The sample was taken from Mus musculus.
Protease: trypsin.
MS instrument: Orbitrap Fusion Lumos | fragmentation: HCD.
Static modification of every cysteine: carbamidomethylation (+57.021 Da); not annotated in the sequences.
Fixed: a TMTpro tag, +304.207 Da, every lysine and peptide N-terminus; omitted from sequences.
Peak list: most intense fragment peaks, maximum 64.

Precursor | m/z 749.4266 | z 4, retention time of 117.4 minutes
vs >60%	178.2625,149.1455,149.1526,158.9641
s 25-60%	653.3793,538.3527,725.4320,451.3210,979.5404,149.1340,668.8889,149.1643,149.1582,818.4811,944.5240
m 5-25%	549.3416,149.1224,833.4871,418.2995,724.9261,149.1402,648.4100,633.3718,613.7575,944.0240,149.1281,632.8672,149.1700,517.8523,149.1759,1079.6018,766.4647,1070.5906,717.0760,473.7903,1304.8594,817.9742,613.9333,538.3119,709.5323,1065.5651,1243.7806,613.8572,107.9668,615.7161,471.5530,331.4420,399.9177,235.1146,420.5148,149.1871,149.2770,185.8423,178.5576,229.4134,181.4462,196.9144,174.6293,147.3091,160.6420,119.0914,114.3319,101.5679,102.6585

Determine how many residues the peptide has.
It has 22 residues.

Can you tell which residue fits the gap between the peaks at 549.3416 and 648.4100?
For a gap of 99.0684, the match is valine (V), with residue mass 99.0684.

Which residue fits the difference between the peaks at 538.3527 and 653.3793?
The two peaks differ by 115.0266; this matches aspartate (D), residue mass 115.0269.

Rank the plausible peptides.
- IMVANIEEVLQRGEALSALDSK | firm, 99%

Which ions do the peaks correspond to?
| m/z | ion |
|---|---|
| 418.2995 | b1 |
| 451.3210 | y1 |
| 538.3527 | y2 |
| 549.3416 | b2 |
| 648.4100 | b3 |
| 653.3793 | y3 |
| 766.4647 | y4 |
| 833.4871 | b5 |
| 944.0240 | b14++ |
| 944.5240 | b14++ M+1 |
| 979.5404 | b15++ |
| 1070.5906 | b17-H2O++ |
| 1079.6018 | b17++ |

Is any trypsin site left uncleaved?
1 in total, after R12.

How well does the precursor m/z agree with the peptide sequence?
The error is +1.9 ppm, given a calculated m/z of 749.4252.

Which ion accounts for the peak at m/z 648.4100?
Ion b3 is the peak at m/z 648.4100: the first 3 residues (IMV), charge 1+.

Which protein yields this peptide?
Vesicle-trafficking protein SEC22b (Sec22b, O08547), residues 148 to 169.